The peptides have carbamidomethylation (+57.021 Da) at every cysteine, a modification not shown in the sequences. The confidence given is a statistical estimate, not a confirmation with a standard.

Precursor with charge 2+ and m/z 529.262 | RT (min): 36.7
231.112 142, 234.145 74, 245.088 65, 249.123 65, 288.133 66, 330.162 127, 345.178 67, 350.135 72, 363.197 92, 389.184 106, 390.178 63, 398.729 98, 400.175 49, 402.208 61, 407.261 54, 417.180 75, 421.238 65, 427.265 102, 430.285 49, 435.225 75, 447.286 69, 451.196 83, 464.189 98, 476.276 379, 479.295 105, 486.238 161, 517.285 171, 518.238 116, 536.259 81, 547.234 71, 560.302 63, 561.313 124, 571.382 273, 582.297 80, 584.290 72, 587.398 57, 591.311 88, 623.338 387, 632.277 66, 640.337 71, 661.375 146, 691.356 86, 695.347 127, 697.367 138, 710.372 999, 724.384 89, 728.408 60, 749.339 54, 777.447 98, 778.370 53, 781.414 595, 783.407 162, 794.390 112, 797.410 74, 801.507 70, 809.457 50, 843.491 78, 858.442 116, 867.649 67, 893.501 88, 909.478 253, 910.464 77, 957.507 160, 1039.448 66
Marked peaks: 234.15 is y2, 249.12 is a2, 345.18 is y3-H2O, 417.18 is b4-H2O, 476.28 is y4, 623.34 is y5, 695.35 is b6, 710.37 is y6, 781.41 is y7, 910.46 is y8-H2O
Suggested sequence: EFASFLESK
Confidence: 99%
Modified residues: none
Chemical formula: C49H72N10O16
Theoretical neutral mass: 1056.5128 Da
Share of listed intensity explained: 36%
Backbone bonds with an ion: 6 of 8
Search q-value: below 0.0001
Neutral mass: 1056.509 Da

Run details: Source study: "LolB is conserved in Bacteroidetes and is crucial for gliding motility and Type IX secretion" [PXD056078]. Sample species: Flavobacterium johnsoniae. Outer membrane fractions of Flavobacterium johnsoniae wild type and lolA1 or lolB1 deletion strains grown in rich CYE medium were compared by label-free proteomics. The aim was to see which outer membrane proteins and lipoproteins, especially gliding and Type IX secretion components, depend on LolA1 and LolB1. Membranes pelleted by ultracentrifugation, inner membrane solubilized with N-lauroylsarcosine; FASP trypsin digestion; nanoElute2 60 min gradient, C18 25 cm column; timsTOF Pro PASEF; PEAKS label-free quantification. The proteins had been digested by trypsin. MS/MS acquired on timsTOF Pro.